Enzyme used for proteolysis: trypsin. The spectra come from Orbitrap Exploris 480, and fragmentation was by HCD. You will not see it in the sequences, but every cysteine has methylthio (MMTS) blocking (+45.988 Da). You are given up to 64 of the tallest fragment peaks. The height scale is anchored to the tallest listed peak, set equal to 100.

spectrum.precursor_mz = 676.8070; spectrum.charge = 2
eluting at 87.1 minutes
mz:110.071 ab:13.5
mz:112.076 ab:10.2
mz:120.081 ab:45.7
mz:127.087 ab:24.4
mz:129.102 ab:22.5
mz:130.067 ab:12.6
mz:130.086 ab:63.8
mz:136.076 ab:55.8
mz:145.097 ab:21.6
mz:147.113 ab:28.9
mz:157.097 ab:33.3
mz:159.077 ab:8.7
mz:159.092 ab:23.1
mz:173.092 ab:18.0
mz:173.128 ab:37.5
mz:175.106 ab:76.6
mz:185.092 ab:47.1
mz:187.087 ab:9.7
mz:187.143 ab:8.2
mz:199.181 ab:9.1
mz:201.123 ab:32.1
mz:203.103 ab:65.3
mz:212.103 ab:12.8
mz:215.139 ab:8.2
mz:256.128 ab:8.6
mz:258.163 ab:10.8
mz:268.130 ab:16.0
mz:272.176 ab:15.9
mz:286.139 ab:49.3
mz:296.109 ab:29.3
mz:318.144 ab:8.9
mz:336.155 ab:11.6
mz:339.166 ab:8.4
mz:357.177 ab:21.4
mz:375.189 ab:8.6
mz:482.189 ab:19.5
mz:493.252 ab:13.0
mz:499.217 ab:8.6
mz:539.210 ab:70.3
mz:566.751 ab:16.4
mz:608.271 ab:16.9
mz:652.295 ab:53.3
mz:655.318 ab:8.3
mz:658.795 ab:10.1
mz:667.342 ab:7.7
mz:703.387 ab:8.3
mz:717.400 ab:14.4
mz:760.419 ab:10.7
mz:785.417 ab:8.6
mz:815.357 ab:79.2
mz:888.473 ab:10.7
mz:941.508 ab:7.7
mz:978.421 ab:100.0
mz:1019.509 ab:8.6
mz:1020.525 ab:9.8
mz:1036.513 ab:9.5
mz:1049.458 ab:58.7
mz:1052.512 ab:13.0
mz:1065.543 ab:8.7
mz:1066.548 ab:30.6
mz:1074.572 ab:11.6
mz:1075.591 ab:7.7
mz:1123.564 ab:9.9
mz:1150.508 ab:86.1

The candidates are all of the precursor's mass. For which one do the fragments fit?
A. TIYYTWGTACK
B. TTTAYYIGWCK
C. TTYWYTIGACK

B
Matched b and y fragment ions: 3 for A, 11 for B and 4 for C.

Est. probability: 0.99
Fragment matches: y(1)-H2O (129.102), y(1)-NH3 (130.086), Imm-Y (136.076), int TA-CO (145.097), y(1) (147.113), Imm-W (159.092), int TA (173.092), a(2) (175.106), b(2)-H2O (185.092), b(2) (203.103), b(3)-H2O (286.139), y(2) (296.109), int TAY-H2O (318.144), int TAY (336.155), b(4)-H2O (357.177), b(4) (375.189), y(3) (482.189), int TAYY (499.217), y(4) (539.210), y(9)-H2O(2+) (566.751), y(5) (652.295), y(6) (815.357), y(7) (978.421), y(8) (1049.458), y(9) (1150.508)